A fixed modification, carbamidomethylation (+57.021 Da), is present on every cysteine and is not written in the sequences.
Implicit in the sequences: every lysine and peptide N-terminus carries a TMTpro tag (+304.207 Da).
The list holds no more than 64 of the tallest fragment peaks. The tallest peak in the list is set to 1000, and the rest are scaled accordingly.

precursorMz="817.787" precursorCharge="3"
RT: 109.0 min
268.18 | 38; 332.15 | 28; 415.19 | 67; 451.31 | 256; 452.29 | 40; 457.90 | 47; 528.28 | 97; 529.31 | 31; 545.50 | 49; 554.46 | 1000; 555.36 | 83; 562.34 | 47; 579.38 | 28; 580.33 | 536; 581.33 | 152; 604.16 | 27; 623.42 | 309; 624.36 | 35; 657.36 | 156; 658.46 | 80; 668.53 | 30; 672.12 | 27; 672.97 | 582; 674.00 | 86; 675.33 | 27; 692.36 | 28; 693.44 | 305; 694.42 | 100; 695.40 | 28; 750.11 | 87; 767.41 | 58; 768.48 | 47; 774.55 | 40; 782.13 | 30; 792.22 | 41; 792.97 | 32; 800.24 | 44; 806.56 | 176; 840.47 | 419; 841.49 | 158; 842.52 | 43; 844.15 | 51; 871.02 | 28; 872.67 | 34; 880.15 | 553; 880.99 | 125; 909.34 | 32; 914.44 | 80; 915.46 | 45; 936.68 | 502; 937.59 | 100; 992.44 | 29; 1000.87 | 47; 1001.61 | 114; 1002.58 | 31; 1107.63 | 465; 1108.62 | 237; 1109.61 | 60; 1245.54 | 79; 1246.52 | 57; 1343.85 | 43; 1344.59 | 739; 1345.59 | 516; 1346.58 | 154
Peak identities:
m/z 451.31: y1
m/z 452.29: y1 13C
m/z 554.46: y7(2+)
m/z 562.34: y2-H2O
m/z 580.33: y2
m/z 581.33: y2 13C
m/z 623.42: b7(2+)
m/z 668.53: y9(2+)
m/z 672.97: b8(2+)
m/z 675.33: y3-H2O
m/z 693.44: y3
m/z 694.42: y3 13C
m/z 750.11: b10(2+)
m/z 767.41: b3
m/z 806.56: b11(2+)
m/z 840.47: y4
m/z 841.49: y4 13C
m/z 871.02: b12-H2O(2+)
m/z 880.15: b12(2+)
m/z 914.44: b4
m/z 915.46: b4 13C
m/z 936.68: b13(2+)
m/z 1001.61: b5
m/z 1002.58: b5 13C
m/z 1107.63: y7
m/z 1108.62: y7 13C
m/z 1245.54: b7
m/z 1246.52: b7 13C
m/z 1344.59: b8
m/z 1345.59: b8 13C
Proposed peptides:
  YWLFSDEVPGLFIEK	very high
Mods: only the fixed ones; Chemical formula: C107[13C]14H177N19[15N]4O30; Monoisotopic mass: 2450.3383 Da; Intensity explained: 80%; Species: Homo sapiens; Observed mass: 2450.339 Da

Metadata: Source organism: Homo sapiens. The digesting enzyme was trypsin. Instrument: Orbitrap Eclipse; fragmentation: CID. Fragment m/z values are accurate only to about 0.5.